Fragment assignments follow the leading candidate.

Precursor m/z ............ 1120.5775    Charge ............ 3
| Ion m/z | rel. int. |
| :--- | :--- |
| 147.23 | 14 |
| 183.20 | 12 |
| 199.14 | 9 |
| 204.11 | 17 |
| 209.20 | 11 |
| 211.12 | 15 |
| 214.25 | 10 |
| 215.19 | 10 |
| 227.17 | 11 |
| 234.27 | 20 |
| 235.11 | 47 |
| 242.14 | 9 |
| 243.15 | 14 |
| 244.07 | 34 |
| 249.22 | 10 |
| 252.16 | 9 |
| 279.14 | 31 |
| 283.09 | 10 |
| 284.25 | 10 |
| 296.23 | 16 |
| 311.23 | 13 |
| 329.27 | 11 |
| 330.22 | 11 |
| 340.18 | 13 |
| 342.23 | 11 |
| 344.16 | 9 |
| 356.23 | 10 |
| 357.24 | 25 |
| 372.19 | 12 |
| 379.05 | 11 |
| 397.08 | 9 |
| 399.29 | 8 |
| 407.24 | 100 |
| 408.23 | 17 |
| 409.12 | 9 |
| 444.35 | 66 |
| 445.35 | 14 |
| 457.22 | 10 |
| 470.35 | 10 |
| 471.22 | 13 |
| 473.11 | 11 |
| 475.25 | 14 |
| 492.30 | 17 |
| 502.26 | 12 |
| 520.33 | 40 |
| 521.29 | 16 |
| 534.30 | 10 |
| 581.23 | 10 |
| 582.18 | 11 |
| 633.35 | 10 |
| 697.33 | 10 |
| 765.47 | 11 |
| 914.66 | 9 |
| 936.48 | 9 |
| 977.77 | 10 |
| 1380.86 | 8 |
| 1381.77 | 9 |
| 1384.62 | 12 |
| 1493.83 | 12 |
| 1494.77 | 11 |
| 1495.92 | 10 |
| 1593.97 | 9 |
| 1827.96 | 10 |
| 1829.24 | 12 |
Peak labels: y1 147.23 | b3++ 204.11 | y2 234.27 | b2 279.14 | y3-H2O 329.27 | y3-NH3 330.22 | b3 407.24 | b3 isotope 408.23 | y4 444.35 | y4 isotope 445.35 | a4 492.30 | b4-H2O 502.26 | b4 520.33 | b4 isotope 521.29 | b5 633.35 | y7 765.47 | y14 1493.83 | y14 isotope 1494.77
Candidates, best first:
  YDQIIELDLSTLEPHVNGPFTPDLAHPISK (90%)
Modifications: none | Formula: C153H235N37O48 | Monoisotopic mass: 3358.7085 Da | Explained intensity: 43% | Protein match: Aconitate hydratase, mitochondrial (408446, A0A7M7R2P2) | Species: Apis mellifera

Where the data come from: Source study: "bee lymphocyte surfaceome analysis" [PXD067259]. Derived from Apis mellifera. Recorded for this sample: material: hemocytes; extract: cell-surface tryptic shaving peptides. Enzymatic digestion was performed using trypsin. Measured on Orbitrap Exploris 240 (HCD). Fragment tolerance: 0.5 m/z.